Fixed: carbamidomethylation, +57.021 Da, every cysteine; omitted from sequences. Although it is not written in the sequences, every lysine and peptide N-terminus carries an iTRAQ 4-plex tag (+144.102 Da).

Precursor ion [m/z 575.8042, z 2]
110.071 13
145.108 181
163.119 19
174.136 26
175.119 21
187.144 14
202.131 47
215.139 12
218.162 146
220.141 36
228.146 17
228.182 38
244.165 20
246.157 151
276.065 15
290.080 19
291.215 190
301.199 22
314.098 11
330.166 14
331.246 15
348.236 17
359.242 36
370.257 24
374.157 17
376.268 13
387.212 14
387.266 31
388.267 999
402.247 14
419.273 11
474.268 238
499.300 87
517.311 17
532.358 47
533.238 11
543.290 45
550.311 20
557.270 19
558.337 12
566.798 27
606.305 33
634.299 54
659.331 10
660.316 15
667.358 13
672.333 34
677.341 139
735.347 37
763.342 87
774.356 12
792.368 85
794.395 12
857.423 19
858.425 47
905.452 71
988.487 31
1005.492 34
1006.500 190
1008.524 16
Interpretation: TLDCEPK
How sure: 0.99
Chemical formula: C43[13C]6H83N11[15N]2O16S | Calculated mass: 1149.5943 Da | Matched intensity: 74% | Bonds covered: 6 of 6 | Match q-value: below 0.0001
Identified fragments:
110.071 13 none
145.108 181 tag ion
163.119 19 none
174.136 26 none
175.119 21 none
187.144 14 none
202.131 47 none
215.139 12 none
218.162 146 a(1)
220.141 36 none
228.146 17 none
228.182 38 none
244.165 20 none
246.157 151 b(1)
276.065 15 int. DC
290.080 19 int. CE
291.215 190 y(1)
301.199 22 none
314.098 11 none
330.166 14 y(4)-H2O^2+
331.246 15 a(2)
348.236 17 none
359.242 36 b(2)
370.257 24 y(2)-H2O
374.157 17 none
376.268 13 none
387.212 14 none
387.266 31 none
388.267 999 y(2)
402.247 14 none
419.273 11 none
474.268 238 b(3)
499.300 87 y(3)-H2O
517.311 17 y(3)
532.358 47 none
533.238 11 none
543.290 45 none
550.311 20 none
557.270 19 none
558.337 12 none
566.798 27 prec-H2O^2+
606.305 33 a(4)
634.299 54 b(4)
659.331 10 y(4)-H2O
660.316 15 y(4)-NH3
667.358 13 none
672.333 34 none
677.341 139 y(4)
735.347 37 a(5)
763.342 87 b(5)
774.356 12 y(5)-H2O
792.368 85 y(5)
794.395 12 none
857.423 19 none
858.425 47 none
905.452 71 y(6)
988.487 31 none
1005.492 34 none
1006.500 190 none
1008.524 16 none

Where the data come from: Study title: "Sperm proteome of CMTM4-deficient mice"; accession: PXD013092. The analysed material came from Mus musculus. Sample conditions: material: sperm; itraq mix: Cmtm4 knockout and wild type. Digested with trypsin. Analysis was carried out on Q Exactive.